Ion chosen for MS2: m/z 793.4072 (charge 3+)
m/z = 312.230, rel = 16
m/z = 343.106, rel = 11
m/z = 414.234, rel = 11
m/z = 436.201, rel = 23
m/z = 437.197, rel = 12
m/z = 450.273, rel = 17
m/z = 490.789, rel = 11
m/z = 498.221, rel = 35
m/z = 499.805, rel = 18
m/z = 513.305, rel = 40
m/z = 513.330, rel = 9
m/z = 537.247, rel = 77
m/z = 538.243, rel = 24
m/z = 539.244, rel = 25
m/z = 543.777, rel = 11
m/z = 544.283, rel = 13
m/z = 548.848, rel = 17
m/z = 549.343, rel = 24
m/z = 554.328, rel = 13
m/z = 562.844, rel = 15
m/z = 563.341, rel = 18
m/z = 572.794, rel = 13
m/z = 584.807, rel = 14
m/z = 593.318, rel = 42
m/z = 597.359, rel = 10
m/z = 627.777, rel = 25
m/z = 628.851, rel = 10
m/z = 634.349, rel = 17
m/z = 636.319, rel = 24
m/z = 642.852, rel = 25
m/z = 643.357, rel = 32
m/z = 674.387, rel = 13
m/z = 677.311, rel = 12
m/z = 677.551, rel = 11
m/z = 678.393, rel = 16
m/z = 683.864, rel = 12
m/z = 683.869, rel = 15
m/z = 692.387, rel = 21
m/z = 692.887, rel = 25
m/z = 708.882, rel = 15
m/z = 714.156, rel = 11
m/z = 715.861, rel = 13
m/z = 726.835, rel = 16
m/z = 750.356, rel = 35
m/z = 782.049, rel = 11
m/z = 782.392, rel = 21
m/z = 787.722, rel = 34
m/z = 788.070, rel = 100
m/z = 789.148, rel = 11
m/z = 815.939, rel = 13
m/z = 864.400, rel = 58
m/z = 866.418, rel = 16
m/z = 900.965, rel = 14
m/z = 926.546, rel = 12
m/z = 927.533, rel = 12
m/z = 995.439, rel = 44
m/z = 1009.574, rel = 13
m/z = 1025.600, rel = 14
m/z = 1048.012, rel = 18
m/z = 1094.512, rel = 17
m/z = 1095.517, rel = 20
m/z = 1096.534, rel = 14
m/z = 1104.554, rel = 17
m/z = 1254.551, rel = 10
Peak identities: 312.230 (int LVV) | 414.234 (b3) | 436.201 (y3) | 498.221 (y8^2+) | 513.305 (b9^2+) | 537.247 (y4) | 539.244 (y9-NH3^2+) | 554.328 (b10-NH3^2+) | 562.844 (b10^2+) | 563.341 (b10^2+ iso1) | 627.777 (y10^2+) | 634.349 (b11-NH3^2+) | 636.319 (y5) | 642.852 (b11^2+) | 643.357 (b11^2+ iso1) | 677.311 (y11^2+) | 683.869 (b12-NH3^2+) | 692.387 (b12^2+) | 692.887 (b12^2+ iso1) | 726.835 (y12^2+) | 750.356 (y6) | 787.722 (p-NH3^3+) | 864.400 (y7) | 926.546 (b8) | 995.439 (y8) | 1025.600 (b9) | 1094.512 (y9) | 1095.517 (y9 iso1) | 1254.551 (y10)
Candidate peptides:
1) [Carbamyl]-KLEDGKLVVVC[Carbamidomethyl]VMNNVTC[Carbamidomethyl]TR [0.40]
2) K[Carbamyl]LEDGKLVVVC[Carbamidomethyl]VMNNVTC[Carbamidomethyl]TR [0.30]
3) KLEDGK[Carbamyl]LVVVC[Carbamidomethyl]VMNNVTC[Carbamidomethyl]TR [0.05]
Localization is not certain.

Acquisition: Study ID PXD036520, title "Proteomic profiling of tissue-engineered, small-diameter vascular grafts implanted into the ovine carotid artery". The sample was obtained from Ovis aries. The protease used was trypsin. Note that the instrument was timsTOF Pro.